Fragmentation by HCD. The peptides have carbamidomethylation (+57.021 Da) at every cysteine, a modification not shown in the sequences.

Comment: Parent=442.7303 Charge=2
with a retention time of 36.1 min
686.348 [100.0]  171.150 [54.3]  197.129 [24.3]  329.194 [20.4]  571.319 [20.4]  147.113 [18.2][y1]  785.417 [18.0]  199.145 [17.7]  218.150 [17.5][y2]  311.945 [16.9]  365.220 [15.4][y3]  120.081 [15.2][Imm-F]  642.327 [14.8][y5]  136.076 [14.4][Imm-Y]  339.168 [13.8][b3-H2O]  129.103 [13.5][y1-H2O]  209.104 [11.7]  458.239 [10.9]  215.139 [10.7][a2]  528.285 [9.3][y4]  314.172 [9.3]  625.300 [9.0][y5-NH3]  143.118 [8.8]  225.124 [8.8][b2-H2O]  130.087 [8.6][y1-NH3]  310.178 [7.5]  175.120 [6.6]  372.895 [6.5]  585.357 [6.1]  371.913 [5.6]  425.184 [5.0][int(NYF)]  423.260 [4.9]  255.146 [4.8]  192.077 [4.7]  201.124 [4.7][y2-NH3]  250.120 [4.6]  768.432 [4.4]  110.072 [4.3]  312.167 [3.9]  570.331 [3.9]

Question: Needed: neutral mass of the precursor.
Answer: Result 883.446 Da; calc: (m/z − 1.00728) × 2.

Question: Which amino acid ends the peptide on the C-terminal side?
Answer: K, lysine.

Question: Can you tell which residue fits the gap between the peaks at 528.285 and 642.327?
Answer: The match is asparagine (N): gap 114.042, residue mass 114.043.

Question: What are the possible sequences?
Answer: ELNYFAK
Chance of being right: 90%
Not ruled out: VVDEHSAK (confidence 5%)

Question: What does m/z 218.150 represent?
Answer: The annotation at m/z 218.150 is y2, which stands for the last 2 residues (AK), charge 1+.

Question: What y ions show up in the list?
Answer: y1, y2, y3, y4 and y5.

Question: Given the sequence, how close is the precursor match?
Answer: Calculated m/z: 442.7293; error: +2.3 ppm.